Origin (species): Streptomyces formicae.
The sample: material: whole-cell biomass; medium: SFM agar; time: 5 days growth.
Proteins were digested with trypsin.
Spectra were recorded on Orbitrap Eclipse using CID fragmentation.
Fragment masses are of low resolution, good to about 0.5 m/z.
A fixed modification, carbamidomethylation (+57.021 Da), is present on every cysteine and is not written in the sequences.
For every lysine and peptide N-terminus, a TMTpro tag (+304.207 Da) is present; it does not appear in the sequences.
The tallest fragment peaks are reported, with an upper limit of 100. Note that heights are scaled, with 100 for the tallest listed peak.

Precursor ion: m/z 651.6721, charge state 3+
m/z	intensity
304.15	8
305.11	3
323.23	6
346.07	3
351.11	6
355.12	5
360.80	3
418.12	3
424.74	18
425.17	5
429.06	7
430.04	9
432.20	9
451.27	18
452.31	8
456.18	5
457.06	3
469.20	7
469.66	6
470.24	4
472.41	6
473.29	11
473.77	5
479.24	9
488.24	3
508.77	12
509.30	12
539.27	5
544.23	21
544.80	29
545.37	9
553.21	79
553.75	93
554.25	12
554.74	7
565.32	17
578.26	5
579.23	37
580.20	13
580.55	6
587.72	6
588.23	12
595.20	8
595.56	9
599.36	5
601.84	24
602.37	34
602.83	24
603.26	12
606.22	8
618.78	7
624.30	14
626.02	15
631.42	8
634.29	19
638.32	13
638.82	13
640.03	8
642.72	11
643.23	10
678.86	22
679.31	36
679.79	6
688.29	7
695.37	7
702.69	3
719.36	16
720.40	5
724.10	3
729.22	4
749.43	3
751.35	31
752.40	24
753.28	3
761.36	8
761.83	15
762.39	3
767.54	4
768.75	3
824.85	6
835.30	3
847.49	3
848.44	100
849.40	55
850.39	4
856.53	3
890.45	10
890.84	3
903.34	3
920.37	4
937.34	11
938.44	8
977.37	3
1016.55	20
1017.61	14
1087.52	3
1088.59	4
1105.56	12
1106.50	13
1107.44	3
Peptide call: VDSLEPAWTAFQER [99%]
Mods: only the fixed ones
Intensity explained: 41%
Bond coverage: 8 of 13
Organism: Streptomyces formicae
Measured neutral mass: 1951.994 Da
What each peak is: y2 = 304.15, y3 = 432.20, y4 = 579.23, y6 = 751.35, y7 = 937.34, y7(2+) = 469.20, y9 = 1105.56, y9(2+) = 553.75, b3 = 606.22, b4 = 719.36, b5 = 848.44, b7 = 1016.55, b7(2+) = 508.77, b8(2+) = 601.84, b11(2+) = 761.83, b10-18(2+) = 678.86, y4+i = 580.20, b4+i = 720.40, b5+i = 849.40, y7+i = 938.44, b7+i = 1017.61